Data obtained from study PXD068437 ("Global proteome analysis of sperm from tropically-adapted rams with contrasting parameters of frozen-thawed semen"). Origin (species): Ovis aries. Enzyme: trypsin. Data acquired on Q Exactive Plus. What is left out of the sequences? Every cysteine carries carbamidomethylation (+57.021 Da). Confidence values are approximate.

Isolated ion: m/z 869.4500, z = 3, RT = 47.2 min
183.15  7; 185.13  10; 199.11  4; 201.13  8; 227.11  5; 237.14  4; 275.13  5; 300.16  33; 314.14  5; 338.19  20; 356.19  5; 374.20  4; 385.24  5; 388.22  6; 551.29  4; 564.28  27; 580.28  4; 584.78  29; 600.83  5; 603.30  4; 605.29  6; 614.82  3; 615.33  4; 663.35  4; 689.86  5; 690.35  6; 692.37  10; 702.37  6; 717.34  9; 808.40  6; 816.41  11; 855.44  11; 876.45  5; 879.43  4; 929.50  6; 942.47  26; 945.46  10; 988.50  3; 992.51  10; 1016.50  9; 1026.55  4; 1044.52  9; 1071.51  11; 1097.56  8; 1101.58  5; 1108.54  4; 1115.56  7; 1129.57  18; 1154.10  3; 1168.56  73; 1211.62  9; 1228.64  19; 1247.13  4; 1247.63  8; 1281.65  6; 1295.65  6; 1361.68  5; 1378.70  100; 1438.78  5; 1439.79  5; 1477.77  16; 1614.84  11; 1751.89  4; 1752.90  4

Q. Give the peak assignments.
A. 564.28 [y4]; 692.37 [y5]; 855.44 [y6]; 942.47 [y7]; 1071.51 [y8]; 1168.56 [y9]; 584.78 [y9^2]; 1281.65 [y10]; 1378.70 [y11]; 689.86 [y11^2]; 1477.77 [y12]; 1614.84 [y13]; 1097.56 [y18^2]; 1154.10 [y19^2]; 1211.62 [y20^2]; 1247.13 [y21^2]; 992.51 [b9]; 1129.57 [b10]; 1228.64 [b11]; 614.82 [b11^2]; 663.35 [b12^2]; 1438.78 [b13]; 876.45 [b16^2]; 1361.68 [y11-NH3]; 988.50 [y16-NH3^2]; 1101.58 [a10]; 605.29 [internal PESYK]; 615.33 [b11^2+i]; 690.35 [y11^2+i]; 1247.63 [y21^2+i]; 1439.79 [b13+i]

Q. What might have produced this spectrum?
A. IADINSQLHHVPLPESYKPEYR
Match confidence: 0.99

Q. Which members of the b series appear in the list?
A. b9, b10, b11, b12, b13 and b16.

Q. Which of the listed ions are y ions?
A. y4, y5, y6, y7, y8, y9, y10, y11, y12, y13, y18, y19, y20 and y21.

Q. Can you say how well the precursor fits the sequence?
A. Theoretical m/z = 869.4502, thus error = -0.3 ppm.